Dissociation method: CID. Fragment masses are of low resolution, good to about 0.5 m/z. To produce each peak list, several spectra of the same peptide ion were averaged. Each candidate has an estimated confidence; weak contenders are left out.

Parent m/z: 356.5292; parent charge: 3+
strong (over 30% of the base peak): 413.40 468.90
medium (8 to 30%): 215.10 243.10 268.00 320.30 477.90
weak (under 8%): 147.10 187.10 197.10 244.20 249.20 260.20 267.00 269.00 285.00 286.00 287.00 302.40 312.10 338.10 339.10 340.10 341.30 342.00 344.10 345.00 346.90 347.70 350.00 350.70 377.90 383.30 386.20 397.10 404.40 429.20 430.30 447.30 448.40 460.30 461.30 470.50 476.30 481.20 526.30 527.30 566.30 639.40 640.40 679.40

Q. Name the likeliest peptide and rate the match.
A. LEADIEHLK
Match confidence: secure

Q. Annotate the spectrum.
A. {"y4": 526.30, "y5": 639.40, "y5^2": 320.30, "y6^2": 377.90, "y7^2": 413.40, "y8^2": 477.90, "b2": 243.10, "b4": 429.20, "y8-H2O^2": 468.90, "a2 or b4^2": 215.10, "b4 13C": 430.30, "y4 13C": 527.30, "y5 13C": 640.40}

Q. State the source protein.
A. Sporulation-specific protein 15 (spo15, Q10411), residues 988 to 996.

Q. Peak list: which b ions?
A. b2 and b4.

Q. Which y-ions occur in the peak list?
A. y4, y5, y6, y7 and y8.

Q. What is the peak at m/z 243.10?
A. m/z 243.10 is assigned as b2, that is, the first 2 residues (LE), charge 1+.